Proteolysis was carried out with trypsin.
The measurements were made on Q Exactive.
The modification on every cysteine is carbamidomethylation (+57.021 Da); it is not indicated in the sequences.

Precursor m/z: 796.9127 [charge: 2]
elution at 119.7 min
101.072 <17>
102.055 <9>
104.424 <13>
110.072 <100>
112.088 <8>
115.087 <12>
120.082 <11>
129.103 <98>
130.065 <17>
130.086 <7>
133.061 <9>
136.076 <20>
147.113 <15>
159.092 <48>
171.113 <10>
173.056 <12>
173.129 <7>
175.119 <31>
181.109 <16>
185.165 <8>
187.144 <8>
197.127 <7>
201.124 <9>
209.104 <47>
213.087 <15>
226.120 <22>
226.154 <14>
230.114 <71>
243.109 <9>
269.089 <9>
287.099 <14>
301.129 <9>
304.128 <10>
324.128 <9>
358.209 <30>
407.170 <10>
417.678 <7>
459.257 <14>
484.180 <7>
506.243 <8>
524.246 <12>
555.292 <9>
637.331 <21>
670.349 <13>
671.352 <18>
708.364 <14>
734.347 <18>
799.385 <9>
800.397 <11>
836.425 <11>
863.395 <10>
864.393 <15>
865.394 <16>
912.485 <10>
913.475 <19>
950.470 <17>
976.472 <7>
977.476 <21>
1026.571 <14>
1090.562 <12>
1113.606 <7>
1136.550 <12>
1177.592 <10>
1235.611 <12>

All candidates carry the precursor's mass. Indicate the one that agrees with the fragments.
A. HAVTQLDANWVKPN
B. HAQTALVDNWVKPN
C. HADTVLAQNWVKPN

C, namely HADTVLAQNWVKPN.

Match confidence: 99%
Fragment ions: {"y1": 133.061, "y2": 230.114, "y3": 358.209, "b2": 209.104, "b3": 324.128, "b5": 524.246, "b6": 637.331, "b7": 708.364, "b8": 836.425, "b9": 950.470, "b10": 1136.550, "b11": 1235.611, "y2-NH3": 213.087, "b4-H2O": 407.170, "a2": 181.109, "internal TV-CO": 173.129, "internal TV": 201.124, "internal KP": 226.154, "internal QN": 243.109, "internal NW": 301.129, "immonium Q": 101.072, "immonium H": 110.072, "immonium W": 159.092}